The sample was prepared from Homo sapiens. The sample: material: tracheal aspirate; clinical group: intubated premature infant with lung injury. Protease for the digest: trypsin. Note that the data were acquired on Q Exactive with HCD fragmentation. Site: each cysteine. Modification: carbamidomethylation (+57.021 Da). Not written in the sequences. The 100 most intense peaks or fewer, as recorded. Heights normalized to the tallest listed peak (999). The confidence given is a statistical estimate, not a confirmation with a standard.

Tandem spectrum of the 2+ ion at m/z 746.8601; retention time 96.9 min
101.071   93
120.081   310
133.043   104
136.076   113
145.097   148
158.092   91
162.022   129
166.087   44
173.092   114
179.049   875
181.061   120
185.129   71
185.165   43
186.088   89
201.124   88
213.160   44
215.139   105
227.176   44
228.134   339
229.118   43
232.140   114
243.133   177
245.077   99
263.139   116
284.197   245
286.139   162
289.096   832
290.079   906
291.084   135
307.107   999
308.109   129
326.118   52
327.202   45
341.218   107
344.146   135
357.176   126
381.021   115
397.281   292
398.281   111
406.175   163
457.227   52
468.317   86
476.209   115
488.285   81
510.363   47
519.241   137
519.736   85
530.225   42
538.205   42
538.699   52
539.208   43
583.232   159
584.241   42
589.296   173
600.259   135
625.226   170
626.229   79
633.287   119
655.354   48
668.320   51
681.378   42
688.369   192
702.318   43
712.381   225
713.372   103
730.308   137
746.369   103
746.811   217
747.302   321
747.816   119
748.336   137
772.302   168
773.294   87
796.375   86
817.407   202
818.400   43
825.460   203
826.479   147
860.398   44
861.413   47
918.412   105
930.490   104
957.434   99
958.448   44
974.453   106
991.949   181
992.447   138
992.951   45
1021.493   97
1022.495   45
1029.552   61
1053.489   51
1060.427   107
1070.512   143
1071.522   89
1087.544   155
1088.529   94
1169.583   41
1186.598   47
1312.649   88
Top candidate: GDLENAFLNLVQC [very strong, 99%]
Chemical formula: C64H101N17O22S
Error: +1.9 ppm
Matched intensity: 44%
Backbone bonds with an ion: 7 of 12
Protein: Annexin A2 (ANXA2, P07355)
Residues: 250-262
Termini: one end was not made by the enzyme
Residues the ladder does not order: G1-L3, E4-A6, F7-L8
Matched peaks: 101.071 [imm. Q], 120.081 [imm. F], 133.043 [imm. C(cam)], 179.049 [y1], 286.139 [b3], 289.096 [y2-H2O], 290.079 [y2-NH3], 291.084 [y2-NH3 13C], 307.107 [y2], 308.109 [y2 13C], 327.202 [internal NLV], 341.218 [internal LNL], 357.176 [internal LEN], 406.175 [y3], 488.285 [internal FLNL], 583.232 [b6-NH3], 584.241 [b6-NH3 13C], 600.259 [b6], 730.308 [b7-NH3], 860.398 [b8], 957.434 [b9-NH3], 974.453 [b9], 1070.512 [b10-NH3], 1071.522 [b10-NH3 13C], 1087.544 [b10], 1169.583 [b11-NH3], 1186.598 [b11]